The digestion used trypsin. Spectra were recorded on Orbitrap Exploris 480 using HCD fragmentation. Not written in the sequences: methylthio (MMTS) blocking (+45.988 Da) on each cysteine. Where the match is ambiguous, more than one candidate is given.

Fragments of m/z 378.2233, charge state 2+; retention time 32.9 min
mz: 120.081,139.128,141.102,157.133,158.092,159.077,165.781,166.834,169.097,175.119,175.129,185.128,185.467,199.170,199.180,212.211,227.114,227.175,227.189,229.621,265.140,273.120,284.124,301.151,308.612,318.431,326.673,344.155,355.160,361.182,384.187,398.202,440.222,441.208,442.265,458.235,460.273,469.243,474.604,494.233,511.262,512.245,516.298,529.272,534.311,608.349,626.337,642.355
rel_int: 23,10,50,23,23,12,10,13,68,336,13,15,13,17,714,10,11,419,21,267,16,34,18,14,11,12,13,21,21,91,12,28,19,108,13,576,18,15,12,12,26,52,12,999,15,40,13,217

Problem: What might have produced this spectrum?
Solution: LLAPADR
Probability: 99%

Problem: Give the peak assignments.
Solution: 141.10: internal AP-CO | 157.13: internal LA-CO | 158.09: y1-NH3 | 169.10: internal AP | 175.12: y1 | 185.13: internal LA | 199.18: a2 | 227.18: b2 | 229.62: y4^2 | 265.14: y5^2 | 273.12: y2-NH3 | 284.12: internal PAD | 344.16: y3-NH3 | 355.16: internal APAD | 361.18: y3 | 440.22: y4-H2O | 441.21: y4-NH3 | 458.24: y4 | 511.26: y5-H2O | 512.25: y5-NH3 | 529.27: y5 | 642.36: y6

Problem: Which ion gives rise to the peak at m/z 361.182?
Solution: That peak, m/z 361.182, is y3: the last 3 residues (ADR), charge 1+.

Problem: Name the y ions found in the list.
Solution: y1, y3, y4, y5 and y6.

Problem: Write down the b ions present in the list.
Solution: b2.

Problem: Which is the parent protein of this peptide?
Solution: oligopeptidase A (AXG93_4079s1310, A0A176VT97), residues 561 to 567.